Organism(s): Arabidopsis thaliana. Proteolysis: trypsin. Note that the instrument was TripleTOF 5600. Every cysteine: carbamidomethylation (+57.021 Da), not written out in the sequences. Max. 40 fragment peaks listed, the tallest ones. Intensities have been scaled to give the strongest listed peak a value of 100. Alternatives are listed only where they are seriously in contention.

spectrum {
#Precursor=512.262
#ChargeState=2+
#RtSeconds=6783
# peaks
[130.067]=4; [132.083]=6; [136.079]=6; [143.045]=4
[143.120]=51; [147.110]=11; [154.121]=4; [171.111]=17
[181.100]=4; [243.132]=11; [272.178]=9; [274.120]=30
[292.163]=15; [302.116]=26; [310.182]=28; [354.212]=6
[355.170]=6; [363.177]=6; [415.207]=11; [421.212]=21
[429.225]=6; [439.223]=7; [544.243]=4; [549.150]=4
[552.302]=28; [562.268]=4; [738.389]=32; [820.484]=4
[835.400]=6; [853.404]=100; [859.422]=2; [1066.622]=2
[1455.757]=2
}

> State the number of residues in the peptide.
A total of 8 residues.

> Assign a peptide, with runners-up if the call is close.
{"GIDWLEYK": "99%"}

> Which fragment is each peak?
853.404 is y(6); 143.120 is a(2); 738.389 is y(5); 274.120 is DW-CO internal; 310.182 is y(2); 552.302 is y(4); 302.116 is DW internal; 421.212 is y(3)-H2O; 171.111 is b(2); 439.223 is y(3); 835.400 is y(6)-H2O; 544.243 is DWLE internal

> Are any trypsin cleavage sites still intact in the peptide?
Missed cleavages: none.

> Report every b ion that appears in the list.
b2.

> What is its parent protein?
Ferredoxin--NADP reductase, leaf isozyme 1, chloroplastic (LFNR1, Q9FKW6), residues 339 to 346; it is shared, with other genes numbering 4.